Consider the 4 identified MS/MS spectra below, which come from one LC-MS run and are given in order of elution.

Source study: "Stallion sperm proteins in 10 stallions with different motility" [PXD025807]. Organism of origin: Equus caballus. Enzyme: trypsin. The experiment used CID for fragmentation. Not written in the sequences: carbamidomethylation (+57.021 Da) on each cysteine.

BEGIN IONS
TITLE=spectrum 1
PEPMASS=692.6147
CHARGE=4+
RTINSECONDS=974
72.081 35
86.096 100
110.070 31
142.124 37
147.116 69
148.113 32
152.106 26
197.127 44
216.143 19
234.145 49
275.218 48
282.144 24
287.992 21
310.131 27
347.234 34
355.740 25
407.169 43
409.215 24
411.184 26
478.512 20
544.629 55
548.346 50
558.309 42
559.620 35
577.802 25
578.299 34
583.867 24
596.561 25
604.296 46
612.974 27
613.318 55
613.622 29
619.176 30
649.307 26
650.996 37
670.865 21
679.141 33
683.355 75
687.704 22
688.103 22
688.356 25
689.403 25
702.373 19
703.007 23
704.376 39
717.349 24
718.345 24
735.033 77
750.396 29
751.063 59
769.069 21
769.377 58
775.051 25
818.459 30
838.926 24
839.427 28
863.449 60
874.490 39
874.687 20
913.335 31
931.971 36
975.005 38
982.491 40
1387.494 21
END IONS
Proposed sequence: (-17.03)-QGTHITVVSHSRPVGHCLEAATVLSK, probability 90%
Fragment annotation: 147.116 = y1; 234.145 = y2; 347.234 = y3; 818.459 = y8; 975.005 = y18++; 683.355 = y19+++; 407.169 = b4; 838.926 = b16++; 559.620 = b16+++; 612.974 = b17+++; 717.349 = b20+++; 688.103 = precursor-H2O++++; 688.356 = precursor-NH3++++; 411.184 = internal-HCL; 72.081 = imm. V; 86.096 = imm. L/I; 110.070 = imm. H; 839.427 = b16++ iso1

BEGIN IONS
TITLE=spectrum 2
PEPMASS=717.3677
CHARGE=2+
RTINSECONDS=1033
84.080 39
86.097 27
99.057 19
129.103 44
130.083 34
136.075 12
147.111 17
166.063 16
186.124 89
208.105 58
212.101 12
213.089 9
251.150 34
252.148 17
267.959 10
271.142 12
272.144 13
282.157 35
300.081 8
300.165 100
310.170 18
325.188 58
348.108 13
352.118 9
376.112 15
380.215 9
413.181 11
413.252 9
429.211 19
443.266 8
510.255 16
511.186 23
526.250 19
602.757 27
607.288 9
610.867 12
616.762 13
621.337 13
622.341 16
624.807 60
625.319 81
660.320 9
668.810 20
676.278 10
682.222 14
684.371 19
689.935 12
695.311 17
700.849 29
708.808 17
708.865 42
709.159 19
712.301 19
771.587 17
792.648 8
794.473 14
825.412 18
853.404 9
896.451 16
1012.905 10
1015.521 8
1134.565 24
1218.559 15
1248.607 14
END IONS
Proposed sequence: GKNPDEALADIYK, probability 90%
Fragment annotation: 147.111 = y1; 1134.565 = y10; 1248.607 = y11; 624.807 = y11++; 186.124 = b2; 300.165 = b3; 825.412 = b8; 896.451 = b9; 129.103 = y1-H2O; 510.255 = y9-H2O++; 282.157 = b3-H2O; 695.311 = b7-NH3; 708.865 = precursor-NH3++; 526.250 = internal-PDEAL; 84.080 = imm. K-NH3; 86.097 = imm. L/I; 136.075 = imm. Y

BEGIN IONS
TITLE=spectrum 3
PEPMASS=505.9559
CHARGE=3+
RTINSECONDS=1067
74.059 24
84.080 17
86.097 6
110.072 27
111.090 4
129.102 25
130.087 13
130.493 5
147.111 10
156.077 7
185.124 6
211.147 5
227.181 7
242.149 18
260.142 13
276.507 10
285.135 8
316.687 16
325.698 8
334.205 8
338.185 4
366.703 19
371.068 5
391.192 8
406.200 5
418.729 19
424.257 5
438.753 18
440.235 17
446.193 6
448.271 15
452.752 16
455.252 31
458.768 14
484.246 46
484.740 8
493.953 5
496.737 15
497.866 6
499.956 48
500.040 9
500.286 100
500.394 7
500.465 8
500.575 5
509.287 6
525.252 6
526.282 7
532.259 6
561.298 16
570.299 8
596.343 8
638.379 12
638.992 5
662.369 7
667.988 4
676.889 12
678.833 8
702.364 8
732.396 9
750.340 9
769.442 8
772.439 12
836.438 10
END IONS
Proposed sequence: QIKETLAHFSLTK, probability 98%
Fragment annotation: 147.111 = y1; 74.059 = y1++; 448.271 = y4; 732.396 = y6; 366.703 = y6++; 458.768 = y8++; 509.287 = y9++; 242.149 = b2; 129.102 = y1-H2O; 130.087 = y1-NH3; 452.752 = b8-NH3++; 526.282 = b9-NH3++; 499.956 = precursor-H2O+++; 500.286 = precursor-NH3+++; 84.080 = imm. K-NH3; 86.097 = imm. L/I; 110.072 = imm. H

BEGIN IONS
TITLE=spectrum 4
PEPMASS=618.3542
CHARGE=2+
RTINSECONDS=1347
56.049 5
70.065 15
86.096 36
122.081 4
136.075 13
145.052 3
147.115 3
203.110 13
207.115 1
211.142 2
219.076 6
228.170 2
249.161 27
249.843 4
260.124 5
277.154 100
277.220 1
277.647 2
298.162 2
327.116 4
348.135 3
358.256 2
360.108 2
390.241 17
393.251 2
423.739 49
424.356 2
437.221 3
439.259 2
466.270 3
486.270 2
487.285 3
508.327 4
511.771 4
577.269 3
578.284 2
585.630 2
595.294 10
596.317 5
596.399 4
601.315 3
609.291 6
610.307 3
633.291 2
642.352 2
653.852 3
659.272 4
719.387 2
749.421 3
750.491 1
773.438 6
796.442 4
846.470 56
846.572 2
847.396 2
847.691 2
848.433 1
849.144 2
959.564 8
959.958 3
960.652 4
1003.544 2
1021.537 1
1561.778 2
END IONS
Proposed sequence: YLIPPTTGFVK, probability 95%
Fragment annotation: 147.115 = y1; 393.251 = y3; 749.421 = y7; 846.470 = y8; 423.739 = y8++; 959.564 = y9; 277.154 = b2; 390.241 = b3; 487.285 = b4; 228.170 = y2-H2O; 249.161 = a2; 260.124 = internal-TTG; 70.065 = imm. P; 86.096 = imm. L/I; 136.075 = imm. Y